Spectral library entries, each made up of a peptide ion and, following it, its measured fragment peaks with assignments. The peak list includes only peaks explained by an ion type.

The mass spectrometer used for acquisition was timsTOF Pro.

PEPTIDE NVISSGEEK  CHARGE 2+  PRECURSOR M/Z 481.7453
258.141 4 y2-H2O
276.160 7 y2
327.200 8 b3
361.132 5 internal-SSGE
462.219 23 y4
549.248 41 y5
618.267 12 y6-H2O
636.283 100 y6
731.355 4 y7-H2O
749.367 99 y7
P(correct): 0.99